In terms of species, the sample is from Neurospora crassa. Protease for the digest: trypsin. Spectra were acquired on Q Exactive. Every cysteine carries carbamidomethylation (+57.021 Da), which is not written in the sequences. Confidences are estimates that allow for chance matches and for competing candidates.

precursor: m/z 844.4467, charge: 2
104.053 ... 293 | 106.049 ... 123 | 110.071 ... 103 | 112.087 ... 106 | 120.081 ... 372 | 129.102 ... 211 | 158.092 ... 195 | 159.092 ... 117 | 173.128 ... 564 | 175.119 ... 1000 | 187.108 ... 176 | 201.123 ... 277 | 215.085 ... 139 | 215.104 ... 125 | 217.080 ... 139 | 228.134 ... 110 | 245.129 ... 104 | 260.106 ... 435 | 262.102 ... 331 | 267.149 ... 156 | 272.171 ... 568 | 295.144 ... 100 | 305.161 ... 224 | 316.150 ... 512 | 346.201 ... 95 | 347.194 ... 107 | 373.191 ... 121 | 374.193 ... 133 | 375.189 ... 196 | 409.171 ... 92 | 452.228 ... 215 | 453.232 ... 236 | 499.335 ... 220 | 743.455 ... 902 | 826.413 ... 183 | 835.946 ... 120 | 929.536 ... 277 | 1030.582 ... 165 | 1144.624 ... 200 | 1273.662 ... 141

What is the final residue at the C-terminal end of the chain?
Arginine, symbol R.

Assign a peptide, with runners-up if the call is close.
TVDVENTWPFPVKR - confident

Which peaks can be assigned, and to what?
y1 = 175.119, y6 = 743.455, a2 = 173.128, b3 = 316.150, F immonium = 120.081, b2 = 201.123, y7 = 929.536, y4 = 499.335, y9 = 1144.624, y1-NH3 = 158.092, internal VD-CO = 187.108, y8 = 1030.582, y10 = 1273.662, internal VD = 215.104, W immonium = 159.092, R-NH3 immonium = 112.087, internal PF = 245.129

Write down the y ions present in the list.
y1, y4, y6, y7, y8, y9 and y10.

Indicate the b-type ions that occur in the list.
b2 and b3.

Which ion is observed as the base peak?
The peak at m/z 175.119 is y1: the last residue (R), charge 1+.

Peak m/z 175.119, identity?
The peak at m/z 175.119 belongs to y1, i.e. the last residue (R), charge 1+.